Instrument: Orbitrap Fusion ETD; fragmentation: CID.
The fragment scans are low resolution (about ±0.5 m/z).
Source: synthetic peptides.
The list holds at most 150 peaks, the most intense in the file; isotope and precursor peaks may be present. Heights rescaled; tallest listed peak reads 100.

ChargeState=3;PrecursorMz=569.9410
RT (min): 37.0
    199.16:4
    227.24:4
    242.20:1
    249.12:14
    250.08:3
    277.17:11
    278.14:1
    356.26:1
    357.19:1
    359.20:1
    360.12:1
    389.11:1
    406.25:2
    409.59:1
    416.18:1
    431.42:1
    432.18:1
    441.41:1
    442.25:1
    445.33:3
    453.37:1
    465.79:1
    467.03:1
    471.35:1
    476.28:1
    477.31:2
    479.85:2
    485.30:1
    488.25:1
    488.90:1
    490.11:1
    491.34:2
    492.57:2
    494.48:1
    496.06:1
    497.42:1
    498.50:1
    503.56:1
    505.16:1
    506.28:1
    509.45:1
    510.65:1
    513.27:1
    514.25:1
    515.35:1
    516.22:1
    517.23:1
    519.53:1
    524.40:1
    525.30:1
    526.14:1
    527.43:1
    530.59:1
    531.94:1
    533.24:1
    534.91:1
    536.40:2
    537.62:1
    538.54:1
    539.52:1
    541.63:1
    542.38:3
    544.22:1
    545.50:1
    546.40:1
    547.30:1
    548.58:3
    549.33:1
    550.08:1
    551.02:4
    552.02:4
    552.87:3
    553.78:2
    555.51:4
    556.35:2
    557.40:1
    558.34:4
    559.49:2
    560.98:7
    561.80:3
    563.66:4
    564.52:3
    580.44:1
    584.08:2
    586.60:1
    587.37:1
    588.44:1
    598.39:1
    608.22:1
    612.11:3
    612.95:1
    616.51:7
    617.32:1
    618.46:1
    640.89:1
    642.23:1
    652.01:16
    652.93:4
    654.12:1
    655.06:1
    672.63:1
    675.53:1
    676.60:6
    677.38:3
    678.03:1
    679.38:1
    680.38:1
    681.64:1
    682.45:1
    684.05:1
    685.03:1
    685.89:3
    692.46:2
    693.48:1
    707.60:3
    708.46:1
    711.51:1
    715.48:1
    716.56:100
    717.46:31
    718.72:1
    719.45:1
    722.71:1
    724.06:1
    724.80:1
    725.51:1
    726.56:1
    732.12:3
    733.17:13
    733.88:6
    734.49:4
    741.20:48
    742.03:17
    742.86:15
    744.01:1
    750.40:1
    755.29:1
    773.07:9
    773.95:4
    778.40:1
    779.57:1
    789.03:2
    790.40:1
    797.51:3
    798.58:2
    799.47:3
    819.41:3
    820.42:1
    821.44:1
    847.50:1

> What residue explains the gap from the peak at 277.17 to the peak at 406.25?
It works out to 129.08, which fits glutamate (E) (residue mass 129.04).

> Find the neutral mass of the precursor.
The neutral mass is 1706.801 Da, from (m/z − 1.00728) × 3.

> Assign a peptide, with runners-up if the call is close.
YLEAMAVIEHM[+15.9949]QEK, 85%; alternatively YLEAM[+15.9949]AVIEHMQEK, 10%
Same sequence; the site is what is uncertain.

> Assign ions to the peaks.
a2 at 249.12, b2 at 277.17, b3 at 406.25, y10^2 at 616.51, y11^2 at 652.01, y12^2 at 716.56, y13^2 at 773.07

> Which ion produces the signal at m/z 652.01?
The identity of the m/z 652.01 peak is y11^2: the last 11 residues (AMAVIEHMQEK), charge 2+.

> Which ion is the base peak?
What appears at m/z 716.56 is y12^2, namely the last 12 residues (EAMAVIEHMQEK), charge 2+.

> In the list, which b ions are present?
b2 and b3.

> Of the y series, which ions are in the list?
y10, y11, y12 and y13.